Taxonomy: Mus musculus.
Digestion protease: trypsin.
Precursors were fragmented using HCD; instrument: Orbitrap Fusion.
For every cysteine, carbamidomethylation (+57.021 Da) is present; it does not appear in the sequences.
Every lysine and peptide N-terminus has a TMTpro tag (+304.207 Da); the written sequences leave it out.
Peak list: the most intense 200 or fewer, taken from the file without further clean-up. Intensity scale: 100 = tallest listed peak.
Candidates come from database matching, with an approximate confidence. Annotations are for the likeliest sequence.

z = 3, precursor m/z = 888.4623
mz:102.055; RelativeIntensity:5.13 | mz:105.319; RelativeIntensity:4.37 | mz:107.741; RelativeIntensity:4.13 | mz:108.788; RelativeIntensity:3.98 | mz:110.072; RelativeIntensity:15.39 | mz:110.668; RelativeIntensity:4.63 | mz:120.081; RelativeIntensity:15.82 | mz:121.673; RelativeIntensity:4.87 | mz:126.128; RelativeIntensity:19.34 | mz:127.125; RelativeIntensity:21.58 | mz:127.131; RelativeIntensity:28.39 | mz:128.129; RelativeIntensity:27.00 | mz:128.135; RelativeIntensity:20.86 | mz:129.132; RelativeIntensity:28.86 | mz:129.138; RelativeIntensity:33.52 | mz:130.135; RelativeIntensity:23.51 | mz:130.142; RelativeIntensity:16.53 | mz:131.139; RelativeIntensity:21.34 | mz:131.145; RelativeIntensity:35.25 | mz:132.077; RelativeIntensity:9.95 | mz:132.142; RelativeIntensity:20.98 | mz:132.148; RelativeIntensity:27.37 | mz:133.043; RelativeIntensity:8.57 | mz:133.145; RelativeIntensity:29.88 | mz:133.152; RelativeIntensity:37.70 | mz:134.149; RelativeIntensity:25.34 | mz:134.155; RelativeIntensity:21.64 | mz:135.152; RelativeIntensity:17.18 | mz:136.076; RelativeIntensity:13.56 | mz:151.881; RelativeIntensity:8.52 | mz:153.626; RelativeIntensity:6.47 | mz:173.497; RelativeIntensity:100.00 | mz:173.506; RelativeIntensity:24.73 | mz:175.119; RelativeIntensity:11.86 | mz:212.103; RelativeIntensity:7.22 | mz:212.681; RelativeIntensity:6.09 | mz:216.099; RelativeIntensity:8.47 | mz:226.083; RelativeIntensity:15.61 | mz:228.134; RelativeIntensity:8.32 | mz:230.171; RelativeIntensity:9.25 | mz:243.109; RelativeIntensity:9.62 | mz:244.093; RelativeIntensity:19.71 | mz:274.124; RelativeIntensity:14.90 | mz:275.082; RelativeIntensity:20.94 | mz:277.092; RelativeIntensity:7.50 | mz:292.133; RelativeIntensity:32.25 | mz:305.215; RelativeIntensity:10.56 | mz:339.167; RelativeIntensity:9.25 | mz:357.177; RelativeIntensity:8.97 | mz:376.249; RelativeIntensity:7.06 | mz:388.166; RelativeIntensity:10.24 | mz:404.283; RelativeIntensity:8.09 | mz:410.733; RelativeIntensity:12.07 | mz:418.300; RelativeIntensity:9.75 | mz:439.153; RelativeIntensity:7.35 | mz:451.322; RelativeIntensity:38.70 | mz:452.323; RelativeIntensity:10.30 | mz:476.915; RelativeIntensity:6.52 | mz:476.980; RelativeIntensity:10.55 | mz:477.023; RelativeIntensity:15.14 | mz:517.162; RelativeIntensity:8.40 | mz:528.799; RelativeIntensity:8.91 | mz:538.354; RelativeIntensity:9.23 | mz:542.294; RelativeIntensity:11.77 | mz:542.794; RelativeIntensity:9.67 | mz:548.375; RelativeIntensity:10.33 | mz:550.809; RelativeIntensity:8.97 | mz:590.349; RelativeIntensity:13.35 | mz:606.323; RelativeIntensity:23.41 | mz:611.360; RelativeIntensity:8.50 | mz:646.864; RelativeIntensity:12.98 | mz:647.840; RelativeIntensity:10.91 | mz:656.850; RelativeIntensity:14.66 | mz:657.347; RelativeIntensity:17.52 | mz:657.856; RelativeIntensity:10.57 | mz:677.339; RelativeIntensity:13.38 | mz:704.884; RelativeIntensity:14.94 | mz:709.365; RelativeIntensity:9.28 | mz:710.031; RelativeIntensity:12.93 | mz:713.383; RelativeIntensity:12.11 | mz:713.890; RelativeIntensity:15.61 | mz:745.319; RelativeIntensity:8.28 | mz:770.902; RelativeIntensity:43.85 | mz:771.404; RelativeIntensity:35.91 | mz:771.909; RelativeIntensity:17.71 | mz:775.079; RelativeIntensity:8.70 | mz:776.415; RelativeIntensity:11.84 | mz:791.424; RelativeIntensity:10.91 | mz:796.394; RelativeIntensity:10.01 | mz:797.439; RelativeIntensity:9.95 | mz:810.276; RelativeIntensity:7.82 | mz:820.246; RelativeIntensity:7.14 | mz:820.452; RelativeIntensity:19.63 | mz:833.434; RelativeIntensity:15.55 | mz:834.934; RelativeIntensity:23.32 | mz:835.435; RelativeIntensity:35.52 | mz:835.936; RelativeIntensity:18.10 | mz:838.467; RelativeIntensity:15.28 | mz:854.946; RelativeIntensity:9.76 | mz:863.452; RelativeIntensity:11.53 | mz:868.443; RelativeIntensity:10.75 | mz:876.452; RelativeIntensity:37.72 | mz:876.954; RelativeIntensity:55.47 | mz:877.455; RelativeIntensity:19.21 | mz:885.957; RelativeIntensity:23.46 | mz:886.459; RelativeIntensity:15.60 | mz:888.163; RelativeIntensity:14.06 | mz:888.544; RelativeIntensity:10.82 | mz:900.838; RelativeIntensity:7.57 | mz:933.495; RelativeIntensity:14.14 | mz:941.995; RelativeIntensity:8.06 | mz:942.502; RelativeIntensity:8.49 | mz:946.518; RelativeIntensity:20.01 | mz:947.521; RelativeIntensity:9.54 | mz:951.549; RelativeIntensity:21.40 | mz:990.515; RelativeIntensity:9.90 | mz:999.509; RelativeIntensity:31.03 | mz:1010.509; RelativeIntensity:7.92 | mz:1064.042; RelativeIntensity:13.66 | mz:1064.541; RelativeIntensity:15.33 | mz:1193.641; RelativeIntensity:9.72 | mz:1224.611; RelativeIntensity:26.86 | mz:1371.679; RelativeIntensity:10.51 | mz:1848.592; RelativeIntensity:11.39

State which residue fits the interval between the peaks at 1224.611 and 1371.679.
The gap equals 147.068 and corresponds to phenylalanine (F), which has a residue mass of 147.068.

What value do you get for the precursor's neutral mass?
2662.365 Da. Working: subtract the proton mass 1.00728 from the m/z, then multiply by 3.

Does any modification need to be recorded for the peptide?
Yes, it has deamidation on N3.

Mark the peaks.
451.322: y_1 +K | 538.354: y_2 +S | 797.439: y_5 +GDS | 1224.611: y_9 | 1371.679: y_10 +F | 418.300: b_1 +I | 590.349: b_3 +GN[Deamidated] | 838.467: b_5 +FT | 951.549: b_6 +I | 1193.641: b_8 +QN | 677.339: y_10-H2O^2 | 820.452: b_5-H2O | 120.081: immonium F | 305.215: tag ion | 126.128: reporter | 127.125: reporter | 127.131: reporter | 128.129: reporter | 128.135: reporter | 129.132: reporter | 129.138: reporter | 130.135: reporter | 130.142: reporter | 131.139: reporter | 131.145: reporter | 132.142: reporter | 132.148: reporter | 133.145: reporter | 133.152: reporter | 134.149: reporter | 134.155: reporter | 135.152: reporter | 452.323: y_1 iso1

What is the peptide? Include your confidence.
- IGN[Deamidated]FTIQNVFPQSDGDSSK: 95%

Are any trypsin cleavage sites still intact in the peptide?
There are none.

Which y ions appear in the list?
y1, y2, y5, y9 and y10.

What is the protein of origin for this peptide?
Heat shock 70 kDa protein 4L (Hspa4l, P48722), residues 459 to 477.